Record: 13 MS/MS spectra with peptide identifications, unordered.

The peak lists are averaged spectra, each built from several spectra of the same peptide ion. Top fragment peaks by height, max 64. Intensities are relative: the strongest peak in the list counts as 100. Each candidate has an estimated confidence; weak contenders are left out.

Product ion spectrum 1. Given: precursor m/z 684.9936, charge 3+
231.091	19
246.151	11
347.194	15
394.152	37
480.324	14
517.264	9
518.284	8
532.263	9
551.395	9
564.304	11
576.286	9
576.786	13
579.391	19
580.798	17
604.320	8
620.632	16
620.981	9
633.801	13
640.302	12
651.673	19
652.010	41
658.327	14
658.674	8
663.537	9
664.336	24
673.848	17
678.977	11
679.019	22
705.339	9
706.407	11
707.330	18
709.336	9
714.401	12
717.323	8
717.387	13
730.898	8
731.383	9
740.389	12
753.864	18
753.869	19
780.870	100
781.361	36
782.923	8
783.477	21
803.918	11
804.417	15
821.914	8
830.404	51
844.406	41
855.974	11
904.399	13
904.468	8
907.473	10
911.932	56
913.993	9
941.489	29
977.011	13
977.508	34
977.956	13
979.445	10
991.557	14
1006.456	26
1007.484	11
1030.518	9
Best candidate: TEYVFFDGLHPTDAVN(+0.98)AR
Est. probability: 0.90
Monoisotopic mass: 2051.9589 Da; Bond coverage: 8 of 17; Stretches of unproven order: T1-E2, G8-H10, P11-N16, A17-R18
Peaks accounted for:
231.091	19 (b2)
246.151	11 (y2)
347.194	15 (n/a)
394.152	37 (b3)
480.324	14 (n/a)
517.264	9 (n/a)
518.284	8 (n/a)
532.263	9 (n/a)
551.395	9 (n/a)
564.304	11 (n/a)
576.286	9 (y11^2)
576.786	13 (y11^2 M+1)
579.391	19 (n/a)
580.798	17 (n/a)
604.320	8 (n/a)
620.632	16 (n/a)
620.981	9 (n/a)
633.801	13 (y12^2)
640.302	12 (b5)
651.673	19 (n/a)
652.010	41 (n/a)
658.327	14 (n/a)
658.674	8 (n/a)
663.537	9 (n/a)
664.336	24 (n/a)
673.848	17 (n/a)
678.977	11 (precursor-H2O^3)
679.019	22 (n/a)
705.339	9 (n/a)
706.407	11 (n/a)
707.330	18 (y13^2)
709.336	9 (n/a)
714.401	12 (n/a)
717.323	8 (n/a)
717.387	13 (n/a)
730.898	8 (n/a)
731.383	9 (n/a)
740.389	12 (n/a)
753.864	18 (n/a)
753.869	19 (n/a)
780.870	100 (y14^2)
781.361	36 (y14^2 M+1)
782.923	8 (n/a)
783.477	21 (n/a)
803.918	11 (n/a)
804.417	15 (n/a)
821.914	8 (n/a)
830.404	51 (y15^2)
844.406	41 (y8)
855.974	11 (n/a)
904.399	13 (b16^2)
904.468	8 (n/a)
907.473	10 (n/a)
911.932	56 (y16^2)
913.993	9 (n/a)
941.489	29 (n/a)
977.011	13 (n/a)
977.508	34 (n/a)
977.956	13 (n/a)
979.445	10 (n/a)
991.557	14 (n/a)
1006.456	26 (n/a)
1007.484	11 (n/a)
1030.518	9 (n/a)

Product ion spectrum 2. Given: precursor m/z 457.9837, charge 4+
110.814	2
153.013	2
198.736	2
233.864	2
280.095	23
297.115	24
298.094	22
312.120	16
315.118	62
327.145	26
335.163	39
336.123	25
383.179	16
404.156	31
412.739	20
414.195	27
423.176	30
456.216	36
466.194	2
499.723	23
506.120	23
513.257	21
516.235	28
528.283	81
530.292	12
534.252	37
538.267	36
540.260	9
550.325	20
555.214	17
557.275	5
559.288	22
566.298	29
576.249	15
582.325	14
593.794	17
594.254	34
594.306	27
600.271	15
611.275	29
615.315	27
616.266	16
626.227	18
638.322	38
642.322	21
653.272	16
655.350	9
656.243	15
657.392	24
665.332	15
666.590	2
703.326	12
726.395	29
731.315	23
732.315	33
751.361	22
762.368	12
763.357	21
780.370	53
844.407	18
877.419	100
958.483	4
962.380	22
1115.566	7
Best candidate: QDAVWPAALPDHPFHK
Est. probability: 0.90
Monoisotopic mass: 1827.9057 Da; Bond coverage: 7 of 15; Stretches of unproven order: Q1-A3, P6-L9, P13-K16
Peaks accounted for:
110.814	2 (n/a)
153.013	2 (n/a)
198.736	2 (n/a)
233.864	2 (n/a)
280.095	23 (n/a)
297.115	24 (b3-H2O)
298.094	22 (b3-NH3)
312.120	16 (n/a)
315.118	62 (b3)
327.145	26 (n/a)
335.163	39 (n/a)
336.123	25 (n/a)
383.179	16 (n/a)
404.156	31 (n/a)
412.739	20 (n/a)
414.195	27 (b4)
423.176	30 (n/a)
456.216	36 (n/a)
466.194	2 (n/a)
499.723	23 (n/a)
506.120	23 (n/a)
513.257	21 (n/a)
516.235	28 (n/a)
528.283	81 (y4)
530.292	12 (n/a)
534.252	37 (n/a)
538.267	36 (n/a)
540.260	9 (n/a)
550.325	20 (n/a)
555.214	17 (n/a)
557.275	5 (n/a)
559.288	22 (n/a)
566.298	29 (n/a)
576.249	15 (n/a)
582.325	14 (n/a)
593.794	17 (n/a)
594.254	34 (internal PDHPF)
594.306	27 (n/a)
600.271	15 (b5)
611.275	29 (n/a)
615.315	27 (y11^2)
616.266	16 (n/a)
626.227	18 (n/a)
638.322	38 (n/a)
642.322	21 (n/a)
653.272	16 (n/a)
655.350	9 (n/a)
656.243	15 (n/a)
657.392	24 (n/a)
665.332	15 (y5)
666.590	2 (n/a)
703.326	12 (n/a)
726.395	29 (n/a)
731.315	23 (internal PDHPFH)
732.315	33 (n/a)
751.361	22 (n/a)
762.368	12 (y6-H2O)
763.357	21 (y6-NH3)
780.370	53 (y6)
844.407	18 (n/a)
877.419	100 (y7)
958.483	4 (n/a)
962.380	22 (n/a)
1115.566	7 (y10-NH3)

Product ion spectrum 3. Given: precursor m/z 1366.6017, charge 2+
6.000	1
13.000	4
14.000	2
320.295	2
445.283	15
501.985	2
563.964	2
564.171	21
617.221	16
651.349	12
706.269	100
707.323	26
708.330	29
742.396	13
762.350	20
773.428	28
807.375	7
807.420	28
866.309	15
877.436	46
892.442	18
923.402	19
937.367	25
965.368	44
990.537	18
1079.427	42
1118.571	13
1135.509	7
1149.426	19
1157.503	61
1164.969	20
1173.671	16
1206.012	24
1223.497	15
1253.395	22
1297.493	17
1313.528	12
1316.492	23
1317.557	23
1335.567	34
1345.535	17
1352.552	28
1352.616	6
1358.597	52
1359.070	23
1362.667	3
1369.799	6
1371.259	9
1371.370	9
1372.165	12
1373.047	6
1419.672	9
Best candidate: TASC(+57.02)GGTAC(+57.02)VNSFGDEQLAVDM(+15.99)LANK
Est. probability: 0.90
Monoisotopic mass: 2731.1888 Da; Bond coverage: 11 of 25; Stretches of unproven order: T1-A8, S12-F13, D15-E16, A19-V20, D21-M22, L23-K26
Peaks accounted for:
6.000	1 (n/a)
13.000	4 (n/a)
14.000	2 (n/a)
320.295	2 (n/a)
445.283	15 (y4)
501.985	2 (n/a)
563.964	2 (n/a)
564.171	21 (n/a)
617.221	16 (b7-H2O)
651.349	12 (n/a)
706.269	100 (b8)
707.323	26 (y6)
708.330	29 (n/a)
742.396	13 (y7-CH4SO)
762.350	20 (n/a)
773.428	28 (n/a)
807.375	7 (n/a)
807.420	28 (n/a)
866.309	15 (b9)
877.436	46 (y8)
892.442	18 (n/a)
923.402	19 (n/a)
937.367	25 (n/a)
965.368	44 (b10)
990.537	18 (y9)
1079.427	42 (b11)
1118.571	13 (y10)
1135.509	7 (n/a)
1149.426	19 (b12-NH3)
1157.503	61 (n/a)
1164.969	20 (n/a)
1173.671	16 (n/a)
1206.012	24 (n/a)
1223.497	15 (n/a)
1253.395	22 (n/a)
1297.493	17 (n/a)
1313.528	12 (b13)
1316.492	23 (n/a)
1317.557	23 (n/a)
1335.567	34 (n/a)
1345.535	17 (n/a)
1352.552	28 (b14-H2O)
1352.616	6 (n/a)
1358.597	52 (n/a)
1359.070	23 (n/a)
1362.667	3 (y12)
1369.799	6 (n/a)
1371.259	9 (n/a)
1371.370	9 (n/a)
1372.165	12 (n/a)
1373.047	6 (n/a)
1419.672	9 (y13)

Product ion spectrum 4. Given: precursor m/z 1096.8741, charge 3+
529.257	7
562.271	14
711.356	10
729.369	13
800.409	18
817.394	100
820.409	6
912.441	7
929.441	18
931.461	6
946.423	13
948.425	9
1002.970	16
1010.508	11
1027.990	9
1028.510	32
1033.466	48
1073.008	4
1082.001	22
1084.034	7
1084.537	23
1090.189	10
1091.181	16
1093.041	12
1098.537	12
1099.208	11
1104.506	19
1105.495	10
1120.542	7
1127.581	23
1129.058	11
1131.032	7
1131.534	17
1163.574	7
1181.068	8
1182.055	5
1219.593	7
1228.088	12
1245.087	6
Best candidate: TQAVETVAEVVGTGNGSLQETLASEPSAN(+0.98)GAATK
Est. probability: 0.90
Monoisotopic mass: 3287.6005 Da; Bond coverage: 10 of 33; Stretches of unproven order: T1-E5, T6-V7, G12-L22, S24-E25, P26-A28, N29-K34
Peaks accounted for:
529.257	7 (b5)
562.271	14 (y6)
711.356	10 (b7-H2O)
729.369	13 (b7)
800.409	18 (b8)
817.394	100 (y9)
820.409	6 (n/a)
912.441	7 (n/a)
929.441	18 (b9)
931.461	6 (n/a)
946.423	13 (n/a)
948.425	9 (n/a)
1002.970	16 (n/a)
1010.508	11 (b10-H2O)
1027.990	9 (n/a)
1028.510	32 (b10)
1033.466	48 (y11)
1073.008	4 (n/a)
1082.001	22 (n/a)
1084.034	7 (n/a)
1084.537	23 (n/a)
1090.189	10 (n/a)
1091.181	16 (precursor-NH3^3)
1093.041	12 (n/a)
1098.537	12 (n/a)
1099.208	11 (n/a)
1104.506	19 (y12)
1105.495	10 (y12 M+1)
1120.542	7 (n/a)
1127.581	23 (b11)
1129.058	11 (n/a)
1131.032	7 (y24^2)
1131.534	17 (y24^2 M+1)
1163.574	7 (n/a)
1181.068	8 (n/a)
1182.055	5 (n/a)
1219.593	7 (n/a)
1228.088	12 (n/a)
1245.087	6 (y26^2)

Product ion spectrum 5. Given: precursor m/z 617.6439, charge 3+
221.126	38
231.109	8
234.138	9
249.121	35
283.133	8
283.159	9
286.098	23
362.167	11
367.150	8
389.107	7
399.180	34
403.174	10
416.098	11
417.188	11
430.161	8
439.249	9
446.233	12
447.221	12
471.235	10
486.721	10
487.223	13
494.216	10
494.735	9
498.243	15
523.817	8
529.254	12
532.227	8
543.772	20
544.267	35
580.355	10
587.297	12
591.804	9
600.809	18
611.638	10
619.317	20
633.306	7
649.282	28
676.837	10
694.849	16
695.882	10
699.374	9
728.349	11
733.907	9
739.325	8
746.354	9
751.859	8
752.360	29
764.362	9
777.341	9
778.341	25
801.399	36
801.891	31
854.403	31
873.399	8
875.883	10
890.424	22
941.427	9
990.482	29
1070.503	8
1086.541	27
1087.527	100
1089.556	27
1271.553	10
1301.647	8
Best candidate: TFVDSTLPVIEHYN(+0.98)SK
Est. probability: 0.99
Monoisotopic mass: 1849.9098 Da; Bond coverage: 11 of 15; Stretches of unproven order: T1-F2, V9-I10, H12-Y13, S15-K16
Peaks accounted for:
221.126	38 (a2)
231.109	8 (b2-H2O)
234.138	9 (y2)
249.121	35 (b2)
283.133	8 (n/a)
283.159	9 (n/a)
286.098	23 (n/a)
362.167	11 (internal FVD)
367.150	8 (n/a)
389.107	7 (n/a)
399.180	34 (n/a)
403.174	10 (internal VDST)
416.098	11 (n/a)
417.188	11 (internal DSTL)
430.161	8 (internal EHY)
439.249	9 (internal PVIE)
446.233	12 (n/a)
447.221	12 (n/a)
471.235	10 (n/a)
486.721	10 (n/a)
487.223	13 (y8-NH3^2)
494.216	10 (y4-H2O)
494.735	9 (n/a)
498.243	15 (n/a)
523.817	8 (n/a)
529.254	12 (n/a)
532.227	8 (b5-H2O)
543.772	20 (n/a)
544.267	35 (y9^2)
580.355	10 (n/a)
587.297	12 (n/a)
591.804	9 (y10-H2O^2)
600.809	18 (y10^2)
611.638	10 (precursor-H2O^3)
619.317	20 (n/a)
633.306	7 (n/a)
649.282	28 (y5)
676.837	10 (n/a)
694.849	16 (y12^2)
695.882	10 (n/a)
699.374	9 (n/a)
728.349	11 (n/a)
733.907	9 (n/a)
739.325	8 (n/a)
746.354	9 (b7-H2O)
751.859	8 (b13^2)
752.360	29 (y13^2)
764.362	9 (b7)
777.341	9 (n/a)
778.341	25 (y6)
801.399	36 (n/a)
801.891	31 (y14^2)
854.403	31 (n/a)
873.399	8 (y7-H2O)
875.883	10 (n/a)
890.424	22 (n/a)
941.427	9 (n/a)
990.482	29 (y8)
1070.503	8 (y9-NH3)
1086.541	27 (n/a)
1087.527	100 (y9)
1089.556	27 (n/a)
1271.553	10 (n/a)
1301.647	8 (y11)

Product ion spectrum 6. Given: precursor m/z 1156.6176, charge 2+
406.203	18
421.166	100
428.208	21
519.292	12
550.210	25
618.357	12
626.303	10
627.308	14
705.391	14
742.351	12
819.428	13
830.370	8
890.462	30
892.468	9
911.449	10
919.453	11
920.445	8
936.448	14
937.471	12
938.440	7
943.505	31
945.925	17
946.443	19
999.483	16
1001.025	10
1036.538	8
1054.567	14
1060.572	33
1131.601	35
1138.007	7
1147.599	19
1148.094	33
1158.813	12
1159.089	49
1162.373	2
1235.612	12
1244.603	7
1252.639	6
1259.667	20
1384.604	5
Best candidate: QLADPTQTVVQAGLANSVIMQK
Est. probability: 0.99
Monoisotopic mass: 2311.2206 Da; Bond coverage: 11 of 21; Stretches of unproven order: Q1-D4, P5-T6, Q7-V10, G13-L14, M20-K22
Peaks accounted for:
406.203	18 (y3)
421.166	100 (n/a)
428.208	21 (b4)
519.292	12 (y4)
550.210	25 (n/a)
618.357	12 (y5)
626.303	10 (b6)
627.308	14 (n/a)
705.391	14 (y6)
742.351	12 (n/a)
819.428	13 (y7)
830.370	8 (n/a)
890.462	30 (y8)
892.468	9 (n/a)
911.449	10 (n/a)
919.453	11 (n/a)
920.445	8 (n/a)
936.448	14 (b9-H2O)
937.471	12 (b9-NH3)
938.440	7 (n/a)
943.505	31 (n/a)
945.925	17 (n/a)
946.443	19 (n/a)
999.483	16 (n/a)
1001.025	10 (n/a)
1036.538	8 (b10-NH3)
1054.567	14 (n/a)
1060.572	33 (y10)
1131.601	35 (y11)
1138.007	7 (n/a)
1147.599	19 (precursor-H2O^2)
1148.094	33 (precursor-NH3^2)
1158.813	12 (n/a)
1159.089	49 (n/a)
1162.373	2 (n/a)
1235.612	12 (b12-NH3)
1244.603	7 (n/a)
1252.639	6 (b12)
1259.667	20 (y12)
1384.604	5 (n/a)

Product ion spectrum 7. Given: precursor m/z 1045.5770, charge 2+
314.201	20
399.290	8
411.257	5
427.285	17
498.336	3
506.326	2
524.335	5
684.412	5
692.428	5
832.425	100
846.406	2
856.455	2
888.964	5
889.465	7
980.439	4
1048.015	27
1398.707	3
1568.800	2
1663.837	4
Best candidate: SLLIPPAPLTAC(+57.02)GDWPLLR
Est. probability: 0.90
Monoisotopic mass: 2089.1394 Da; Bond coverage: 7 of 18; Stretches of unproven order: S1-L3, P6-A7, P8-C12, G13-D14, P16-R19
Peaks accounted for:
314.201	20 (b3)
399.290	8 (a4)
411.257	5 (n/a)
427.285	17 (b4)
498.336	3 (y4)
506.326	2 (b5-H2O)
524.335	5 (b5)
684.412	5 (y5)
692.428	5 (b7)
832.425	100 (y15^2)
846.406	2 (n/a)
856.455	2 (y7)
888.964	5 (y16^2)
889.465	7 (y16^2 M+1)
980.439	4 (n/a)
1048.015	27 (n/a)
1398.707	3 (y12)
1568.800	2 (n/a)
1663.837	4 (y15)

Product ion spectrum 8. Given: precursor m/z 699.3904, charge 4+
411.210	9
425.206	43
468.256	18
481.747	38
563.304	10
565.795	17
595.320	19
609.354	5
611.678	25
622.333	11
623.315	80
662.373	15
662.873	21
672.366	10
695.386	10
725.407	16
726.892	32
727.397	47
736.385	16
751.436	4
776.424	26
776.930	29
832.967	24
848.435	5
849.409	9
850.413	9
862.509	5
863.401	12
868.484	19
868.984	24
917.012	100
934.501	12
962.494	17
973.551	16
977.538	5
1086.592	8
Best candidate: RVETHPELPALVEVVMDLGRPPLAR
Est. probability: 0.90
Monoisotopic mass: 2793.5324 Da; Bond coverage: 9 of 24; Stretches of unproven order: R1-H5, P6-E7, M16-R25
Peaks accounted for:
411.210	9 (n/a)
425.206	43 (b7^2)
468.256	18 (b4-H2O)
481.747	38 (b8^2)
563.304	10 (y10^2)
565.795	17 (b10^2)
595.320	19 (a5)
609.354	5 (internal PALVEV)
611.678	25 (y17^3)
622.333	11 (b11^2)
623.315	80 (b5)
662.373	15 (y12^2)
662.873	21 (y12^2 M+1)
672.366	10 (n/a)
695.386	10 (n/a)
725.407	16 (n/a)
726.892	32 (y13^2)
727.397	47 (y13^2 M+1)
736.385	16 (b13^2)
751.436	4 (n/a)
776.424	26 (y14^2)
776.930	29 (y14^2 M+1)
832.967	24 (y15^2)
848.435	5 (n/a)
849.409	9 (b7)
850.413	9 (b7 M+1)
862.509	5 (y8-NH3)
863.401	12 (n/a)
868.484	19 (y16^2)
868.984	24 (y16^2 M+1)
917.012	100 (y17^2)
934.501	12 (a8)
962.494	17 (b8)
973.551	16 (y18^2)
977.538	5 (y9-NH3)
1086.592	8 (y20^2)

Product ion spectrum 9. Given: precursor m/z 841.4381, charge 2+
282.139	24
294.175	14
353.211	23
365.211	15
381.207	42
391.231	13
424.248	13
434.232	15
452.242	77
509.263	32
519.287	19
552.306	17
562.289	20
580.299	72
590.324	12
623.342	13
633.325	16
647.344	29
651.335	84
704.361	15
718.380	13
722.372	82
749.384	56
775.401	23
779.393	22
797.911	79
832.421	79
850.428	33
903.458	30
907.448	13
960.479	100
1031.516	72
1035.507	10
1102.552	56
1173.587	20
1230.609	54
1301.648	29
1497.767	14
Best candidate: SPPVAGAAAGAGGAGAGALMK
Est. probability: 0.99
Monoisotopic mass: 1680.8617 Da; Bond coverage: 17 of 20; Stretches of unproven order: G17-A18, L19-K21
Peaks accounted for:
282.139	24 (b3)
294.175	14 (internal PPV)
353.211	23 (a4)
365.211	15 (internal PPVA)
381.207	42 (b4)
391.231	13 (y3)
424.248	13 (a5)
434.232	15 (b5-H2O)
452.242	77 (b5)
509.263	32 (b6)
519.287	19 (y5)
552.306	17 (a7)
562.289	20 (b7-H2O)
580.299	72 (b7)
590.324	12 (y6)
623.342	13 (a8)
633.325	16 (b8-H2O)
647.344	29 (y7)
651.335	84 (b8)
704.361	15 (b9-H2O)
718.380	13 (y8)
722.372	82 (b9)
749.384	56 (y19^2)
775.401	23 (y9)
779.393	22 (b10)
797.911	79 (y20^2)
832.421	79 (y10)
850.428	33 (b11)
903.458	30 (y11)
907.448	13 (b12)
960.479	100 (y12)
1031.516	72 (y13)
1035.507	10 (b14)
1102.552	56 (y14)
1173.587	20 (y15)
1230.609	54 (y16)
1301.648	29 (y17)
1497.767	14 (y19)

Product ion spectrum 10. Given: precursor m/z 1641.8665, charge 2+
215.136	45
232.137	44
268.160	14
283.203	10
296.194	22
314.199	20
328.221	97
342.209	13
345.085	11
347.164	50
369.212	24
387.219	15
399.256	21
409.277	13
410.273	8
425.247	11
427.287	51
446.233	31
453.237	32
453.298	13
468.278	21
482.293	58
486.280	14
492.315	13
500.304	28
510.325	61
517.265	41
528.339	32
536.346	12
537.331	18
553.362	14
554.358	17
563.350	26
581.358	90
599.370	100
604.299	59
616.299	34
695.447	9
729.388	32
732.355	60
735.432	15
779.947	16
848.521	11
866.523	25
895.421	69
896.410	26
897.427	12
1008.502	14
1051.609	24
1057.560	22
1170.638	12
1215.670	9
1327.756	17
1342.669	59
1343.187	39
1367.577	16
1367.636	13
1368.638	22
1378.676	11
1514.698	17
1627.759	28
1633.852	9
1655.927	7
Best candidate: TLLVTAPGLGQYISGAILFEETLYQSAVDGR
Est. probability: 0.99
Monoisotopic mass: 3281.7184 Da; Bond coverage: 19 of 30; Stretches of unproven order: T1-L2, P7-L9, G10-Q11, Y12-I13, S14-I17, E20-T22, G30-R31
Peaks accounted for:
215.136	45 (b2)
232.137	44 (y2)
268.160	14 (internal PGL)
283.203	10 (n/a)
296.194	22 (n/a)
314.199	20 (n/a)
328.221	97 (b3)
342.209	13 (n/a)
345.085	11 (n/a)
347.164	50 (y3)
369.212	24 (internal VTAP)
387.219	15 (n/a)
399.256	21 (n/a)
409.277	13 (b4-H2O)
410.273	8 (n/a)
425.247	11 (n/a)
427.287	51 (b4)
446.233	31 (y4)
453.237	32 (internal PGLGQ)
453.298	13 (n/a)
468.278	21 (n/a)
482.293	58 (n/a)
486.280	14 (n/a)
492.315	13 (n/a)
500.304	28 (n/a)
510.325	61 (b5-H2O)
517.265	41 (y5)
528.339	32 (b5)
536.346	12 (n/a)
537.331	18 (n/a)
553.362	14 (n/a)
554.358	17 (n/a)
563.350	26 (n/a)
581.358	90 (b6-H2O)
599.370	100 (b6)
604.299	59 (y6)
616.299	34 (internal PGLGQY)
695.447	9 (n/a)
729.388	32 (n/a)
732.355	60 (y7)
735.432	15 (b8-H2O)
779.947	16 (n/a)
848.521	11 (b9-H2O)
866.523	25 (b9)
895.421	69 (y8)
896.410	26 (y8 M+1)
897.427	12 (y8 M+2)
1008.502	14 (y9)
1051.609	24 (b11)
1057.560	22 (n/a)
1170.638	12 (n/a)
1215.670	9 (n/a)
1327.756	17 (b13)
1342.669	59 (y25^2)
1343.187	39 (y25^2 M+1)
1367.577	16 (n/a)
1367.636	13 (y12)
1368.638	22 (n/a)
1378.676	11 (n/a)
1514.698	17 (y13)
1627.759	28 (y14)
1633.852	9 (n/a)
1655.927	7 (b17)

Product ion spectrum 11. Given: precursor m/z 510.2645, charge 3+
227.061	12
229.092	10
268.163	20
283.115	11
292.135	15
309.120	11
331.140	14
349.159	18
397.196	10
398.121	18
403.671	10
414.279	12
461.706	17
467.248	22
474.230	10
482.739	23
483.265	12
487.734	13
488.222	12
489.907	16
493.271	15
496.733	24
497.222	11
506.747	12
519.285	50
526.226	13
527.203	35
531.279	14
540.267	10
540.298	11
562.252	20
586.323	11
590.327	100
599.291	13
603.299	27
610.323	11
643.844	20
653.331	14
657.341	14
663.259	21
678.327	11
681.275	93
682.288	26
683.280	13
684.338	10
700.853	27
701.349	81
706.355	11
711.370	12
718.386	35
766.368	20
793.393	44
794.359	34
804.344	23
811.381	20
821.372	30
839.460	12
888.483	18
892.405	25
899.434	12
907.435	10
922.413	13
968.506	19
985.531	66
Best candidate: QDGDKPGLQAMLQK
Est. probability: 0.90
Monoisotopic mass: 1527.7715 Da; Bond coverage: 6 of 13; Stretches of unproven order: D2-K5, G7-L8, M11-K14
Peaks accounted for:
227.061	12 (b2-NH3)
229.092	10 (n/a)
268.163	20 (internal PGL)
283.115	11 (n/a)
292.135	15 (n/a)
309.120	11 (n/a)
331.140	14 (internal QAM)
349.159	18 (n/a)
397.196	10 (n/a)
398.121	18 (b4-H2O)
403.671	10 (n/a)
414.279	12 (n/a)
461.706	17 (b9-NH3^2)
467.248	22 (internal PGLQA)
474.230	10 (n/a)
482.739	23 (n/a)
483.265	12 (n/a)
487.734	13 (n/a)
488.222	12 (n/a)
489.907	16 (n/a)
493.271	15 (y9^2)
496.733	24 (b10-H2O^2)
497.222	11 (b10-NH3^2)
506.747	12 (n/a)
519.285	50 (y4)
526.226	13 (n/a)
527.203	35 (b5-NH3)
531.279	14 (n/a)
540.267	10 (n/a)
540.298	11 (n/a)
562.252	20 (b11-H2O^2)
586.323	11 (n/a)
590.327	100 (y5)
599.291	13 (n/a)
603.299	27 (n/a)
610.323	11 (n/a)
643.844	20 (n/a)
653.331	14 (n/a)
657.341	14 (n/a)
663.259	21 (n/a)
678.327	11 (n/a)
681.275	93 (b7-NH3)
682.288	26 (b7-NH3 M+1)
683.280	13 (b7-NH3 M+2)
684.338	10 (n/a)
700.853	27 (y13^2)
701.349	81 (y6-NH3)
706.355	11 (n/a)
711.370	12 (n/a)
718.386	35 (y6)
766.368	20 (n/a)
793.393	44 (n/a)
794.359	34 (b8-NH3)
804.344	23 (n/a)
811.381	20 (b8)
821.372	30 (n/a)
839.460	12 (n/a)
888.483	18 (y8)
892.405	25 (n/a)
899.434	12 (n/a)
907.435	10 (n/a)
922.413	13 (b9-NH3)
968.506	19 (y9-NH3)
985.531	66 (y9)

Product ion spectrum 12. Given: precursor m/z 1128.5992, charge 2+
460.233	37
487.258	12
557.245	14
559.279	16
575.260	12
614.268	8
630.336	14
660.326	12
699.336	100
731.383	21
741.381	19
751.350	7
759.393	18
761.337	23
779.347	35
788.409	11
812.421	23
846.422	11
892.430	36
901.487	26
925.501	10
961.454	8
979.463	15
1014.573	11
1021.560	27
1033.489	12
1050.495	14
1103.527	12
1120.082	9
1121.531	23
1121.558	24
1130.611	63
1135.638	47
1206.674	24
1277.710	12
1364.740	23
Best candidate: SVASTEGFISAAPILLPDGPWK
Est. probability: 0.90
Monoisotopic mass: 2255.1838 Da; Bond coverage: 10 of 21; Stretches of unproven order: S1-E6, G7-F8, P13-I14, P17-D18, G19-K22
Peaks accounted for:
460.233	37 (n/a)
487.258	12 (y4)
557.245	14 (b6-H2O)
559.279	16 (n/a)
575.260	12 (b6)
614.268	8 (b7-H2O)
630.336	14 (n/a)
660.326	12 (n/a)
699.336	100 (y6)
731.383	21 (n/a)
741.381	19 (n/a)
751.350	7 (a8)
759.393	18 (n/a)
761.337	23 (b8-H2O)
779.347	35 (b8)
788.409	11 (n/a)
812.421	23 (y7)
846.422	11 (n/a)
892.430	36 (b9)
901.487	26 (n/a)
925.501	10 (y8)
961.454	8 (b10-H2O)
979.463	15 (b10)
1014.573	11 (n/a)
1021.560	27 (y9-NH3)
1033.489	12 (n/a)
1050.495	14 (b11)
1103.527	12 (b12-H2O)
1120.082	9 (precursor-NH3^2)
1121.531	23 (b12)
1121.558	24 (n/a)
1130.611	63 (n/a)
1135.638	47 (y10)
1206.674	24 (y11)
1277.710	12 (y12)
1364.740	23 (y13)

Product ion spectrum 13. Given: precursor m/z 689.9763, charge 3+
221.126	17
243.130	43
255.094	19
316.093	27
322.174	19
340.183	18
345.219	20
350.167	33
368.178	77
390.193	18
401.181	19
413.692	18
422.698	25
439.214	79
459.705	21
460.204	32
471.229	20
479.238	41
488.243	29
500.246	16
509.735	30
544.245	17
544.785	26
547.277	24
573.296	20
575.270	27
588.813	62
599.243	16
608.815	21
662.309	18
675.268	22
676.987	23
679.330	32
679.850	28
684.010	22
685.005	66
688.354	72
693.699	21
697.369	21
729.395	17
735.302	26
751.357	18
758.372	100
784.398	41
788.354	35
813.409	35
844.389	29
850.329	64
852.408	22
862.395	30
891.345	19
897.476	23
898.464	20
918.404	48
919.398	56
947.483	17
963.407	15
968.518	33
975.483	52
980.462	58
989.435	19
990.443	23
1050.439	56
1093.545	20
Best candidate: SAC(+57.02)SPTAIMVSIDC(+57.02)GQGGEK
Est. probability: 0.90
Monoisotopic mass: 2066.9071 Da; Bond coverage: 9 of 19; Stretches of unproven order: S1-A7, G15-Q16, G17-K20
Peaks accounted for:
221.126	17 (n/a)
243.130	43 (n/a)
255.094	19 (n/a)
316.093	27 (n/a)
322.174	19 (n/a)
340.183	18 (n/a)
345.219	20 (n/a)
350.167	33 (n/a)
368.178	77 (n/a)
390.193	18 (y4)
401.181	19 (n/a)
413.692	18 (n/a)
422.698	25 (n/a)
439.214	79 (n/a)
459.705	21 (n/a)
460.204	32 (n/a)
471.229	20 (n/a)
479.238	41 (n/a)
488.243	29 (n/a)
500.246	16 (y5-H2O)
509.735	30 (n/a)
544.245	17 (n/a)
544.785	26 (n/a)
547.277	24 (n/a)
573.296	20 (n/a)
575.270	27 (y6)
588.813	62 (n/a)
599.243	16 (n/a)
608.815	21 (n/a)
662.309	18 (n/a)
675.268	22 (b7)
676.987	23 (n/a)
679.330	32 (n/a)
679.850	28 (n/a)
684.010	22 (n/a)
685.005	66 (n/a)
688.354	72 (n/a)
693.699	21 (n/a)
697.369	21 (n/a)
729.395	17 (n/a)
735.302	26 (y7)
751.357	18 (n/a)
758.372	100 (n/a)
784.398	41 (n/a)
788.354	35 (b8)
813.409	35 (n/a)
844.389	29 (n/a)
850.329	64 (y8)
852.408	22 (n/a)
862.395	30 (n/a)
891.345	19 (n/a)
897.476	23 (n/a)
898.464	20 (n/a)
918.404	48 (n/a)
919.398	56 (b9)
947.483	17 (n/a)
963.407	15 (y9)
968.518	33 (n/a)
975.483	52 (n/a)
980.462	58 (n/a)
989.435	19 (n/a)
990.443	23 (n/a)
1050.439	56 (y10)
1093.545	20 (n/a)

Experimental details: This sample is of Zea mays origin. Fragmentation mode: CID.